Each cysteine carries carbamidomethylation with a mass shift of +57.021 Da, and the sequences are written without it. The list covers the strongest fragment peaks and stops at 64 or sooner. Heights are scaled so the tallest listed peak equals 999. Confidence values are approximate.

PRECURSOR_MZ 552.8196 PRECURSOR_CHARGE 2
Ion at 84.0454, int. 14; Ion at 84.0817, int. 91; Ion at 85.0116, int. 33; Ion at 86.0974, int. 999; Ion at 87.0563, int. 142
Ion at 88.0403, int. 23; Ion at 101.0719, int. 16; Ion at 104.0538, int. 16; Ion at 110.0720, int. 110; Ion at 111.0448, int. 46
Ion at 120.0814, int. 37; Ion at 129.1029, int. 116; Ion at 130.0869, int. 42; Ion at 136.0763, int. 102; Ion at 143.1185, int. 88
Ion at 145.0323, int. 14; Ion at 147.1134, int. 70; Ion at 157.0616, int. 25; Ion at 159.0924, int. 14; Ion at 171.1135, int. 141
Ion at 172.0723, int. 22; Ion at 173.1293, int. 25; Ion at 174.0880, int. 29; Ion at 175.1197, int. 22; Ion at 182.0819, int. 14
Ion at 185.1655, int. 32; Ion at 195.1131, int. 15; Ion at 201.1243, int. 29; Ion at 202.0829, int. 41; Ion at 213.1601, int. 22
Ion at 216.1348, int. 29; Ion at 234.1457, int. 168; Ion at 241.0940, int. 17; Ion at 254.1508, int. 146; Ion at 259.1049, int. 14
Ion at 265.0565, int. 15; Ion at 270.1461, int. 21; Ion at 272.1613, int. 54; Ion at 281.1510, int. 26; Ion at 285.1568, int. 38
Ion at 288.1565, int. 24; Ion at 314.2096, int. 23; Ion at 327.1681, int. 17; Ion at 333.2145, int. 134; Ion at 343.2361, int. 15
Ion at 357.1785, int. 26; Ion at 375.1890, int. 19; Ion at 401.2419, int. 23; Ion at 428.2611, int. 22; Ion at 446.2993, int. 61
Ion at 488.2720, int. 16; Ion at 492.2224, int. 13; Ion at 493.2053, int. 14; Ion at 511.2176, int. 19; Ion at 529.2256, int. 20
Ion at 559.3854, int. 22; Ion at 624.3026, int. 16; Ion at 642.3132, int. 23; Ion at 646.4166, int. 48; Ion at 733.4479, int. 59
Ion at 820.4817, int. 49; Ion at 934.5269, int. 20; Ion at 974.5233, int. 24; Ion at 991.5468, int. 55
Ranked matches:
- LGNSSSLIVSK | 99%
PTMs: none
Chemical formula: C47H85N13O17
Theoretical neutral mass: 1103.6186 Da
Cleavages seen: 10 of 10
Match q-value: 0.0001
Neutral mass: 1103.625 Da
Order taken from the database: none
Peak assignments: 86.0974: immonium L/I | 234.1457: y2 | 87.0563: immonium N | 171.1135: b2 | 333.2145: y3 | 129.1029: y1-18 | 84.0817: immonium K-17 | 143.1185: a2 | 147.1134: y1 | 446.2993: y4 | 733.4479: y7 | 991.5468: y10 | 820.4817: y8 | 646.4166: y6 | 130.0869: y1-17 | 202.0829: int(NS) | 285.1568: b3 | 185.1655: int(IV-28) | 174.0880: int(NS-28) | 201.1243: int(SL) | 216.1348: y2-18 | 173.1293: int(SL-28) | 974.5233: y10-17 | 288.1565: int(SSL) | 401.2419: int(SSLI) | 642.3132: b7-17 | 314.2096: int(SLI) | 559.3854: y5 | 213.1601: int(IV) | 172.0723: int(GN) | 270.1461: int(SSL-18) | 529.2256: b6-17 | 934.5269: y9 | 375.1890: int(SSSL) | 241.0940: int(GNS-18) | 259.1049: int(GNS)

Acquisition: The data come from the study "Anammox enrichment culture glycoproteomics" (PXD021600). The study covers Candidatus Kuenenia stuttgartensis and Candidatus Brocadia sapporoensis. Experimental condition: material: enrichment culture biomass. Digestion was done with trypsin. Instrument: Q Exactive, HCD.